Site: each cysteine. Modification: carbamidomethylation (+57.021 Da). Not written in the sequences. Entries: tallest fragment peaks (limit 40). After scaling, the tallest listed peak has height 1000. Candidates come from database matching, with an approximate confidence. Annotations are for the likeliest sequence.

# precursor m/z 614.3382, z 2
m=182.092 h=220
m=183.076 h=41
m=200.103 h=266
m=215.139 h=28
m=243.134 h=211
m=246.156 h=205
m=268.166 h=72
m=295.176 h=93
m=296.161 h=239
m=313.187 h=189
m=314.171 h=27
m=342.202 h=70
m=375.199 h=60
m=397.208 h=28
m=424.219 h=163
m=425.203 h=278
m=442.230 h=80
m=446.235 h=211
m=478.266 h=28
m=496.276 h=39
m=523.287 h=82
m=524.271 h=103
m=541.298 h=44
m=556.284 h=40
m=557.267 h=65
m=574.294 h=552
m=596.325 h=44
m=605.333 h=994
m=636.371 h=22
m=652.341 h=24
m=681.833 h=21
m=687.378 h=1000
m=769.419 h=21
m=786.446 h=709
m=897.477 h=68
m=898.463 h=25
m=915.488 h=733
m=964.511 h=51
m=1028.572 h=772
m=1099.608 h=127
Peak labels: y2 246.156 | y3 375.199 | y4 446.235 | y5 574.294 | y6 687.378 | y7 786.446 | y8 915.488 | y9 1028.572 | y10 1099.608 | b2 200.103 | b3 313.187 | b4 442.230 | b5 541.298 | y5-H2O 556.284 | y5-NH3 557.267 | y7-NH3 769.419 | y8-H2O 897.477 | y8-NH3 898.463 | b2-H2O 182.092 | b2-NH3 183.076 | b3-H2O 295.176 | b3-NH3 296.161 | b4-H2O 424.219 | b4-NH3 425.203 | b5-H2O 523.287 | b5-NH3 524.271 | b6-H2O 636.371 | b9-H2O 964.511 | p-H2O²⁺ 605.333 | internal LE-CO 215.139 | internal LE 243.134 | internal ALE 314.171 | internal LEV 342.202
Top hit: QALEVIQAEAR - 99%
Calculated mass: 1226.6619 Da
Mass error: -0.0 ppm
From protein: MICOS complex subunit MIC60 (CTHT_0073820, G0SHY5)
Order not fixed by the main ion series: A10-R11

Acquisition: Sample origin: Thermochaetoides thermophila. Conditions of this sample: material: purified mitochondrial complex I. The digest was prepared with trypsin. Tandem mass spectra were obtained on Orbitrap Fusion Lumos by means of HCD fragmentation.